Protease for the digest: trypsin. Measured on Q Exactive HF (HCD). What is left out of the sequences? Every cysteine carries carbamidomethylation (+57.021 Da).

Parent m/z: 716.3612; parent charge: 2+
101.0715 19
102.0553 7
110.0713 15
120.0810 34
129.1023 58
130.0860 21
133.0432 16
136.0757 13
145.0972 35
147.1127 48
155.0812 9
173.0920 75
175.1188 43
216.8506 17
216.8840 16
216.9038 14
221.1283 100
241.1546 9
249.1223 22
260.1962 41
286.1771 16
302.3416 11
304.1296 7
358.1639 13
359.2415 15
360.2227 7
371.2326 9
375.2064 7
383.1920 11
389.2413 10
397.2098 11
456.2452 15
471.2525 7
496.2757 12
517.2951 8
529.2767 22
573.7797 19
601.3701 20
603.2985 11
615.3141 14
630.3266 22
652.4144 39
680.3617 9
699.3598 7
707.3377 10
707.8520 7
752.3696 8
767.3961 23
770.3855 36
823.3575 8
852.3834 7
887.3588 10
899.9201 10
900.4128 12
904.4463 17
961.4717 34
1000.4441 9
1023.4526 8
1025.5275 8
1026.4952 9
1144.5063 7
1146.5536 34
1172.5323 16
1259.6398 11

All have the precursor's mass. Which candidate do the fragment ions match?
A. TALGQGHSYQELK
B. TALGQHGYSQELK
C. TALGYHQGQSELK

A

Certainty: probable, 90%
Labelled peaks: 101.0715 immonium Q, 102.0553 immonium E, 110.0713 immonium H, 129.1023 y(1)-H2O, 130.0860 y(1)-NH3, 136.0757 immonium Y, 145.0972 a(2), 147.1127 y(1), 155.0812 b(2)-H2O, 173.0920 b(2), 260.1962 y(2), 286.1771 b(3), 371.2326 y(3)-H2O, 389.2413 y(3), 471.2525 b(5), 517.2951 y(4), 573.7797 y(10)(2+), 630.3266 y(11)(2+), 680.3617 y(5), 707.8520 precursor-NH3(2+), 752.3696 b(8), 767.3961 y(6), 904.4463 y(7), 961.4717 y(8), 1146.5536 y(10), 1172.5323 b(11), 1259.6398 y(11)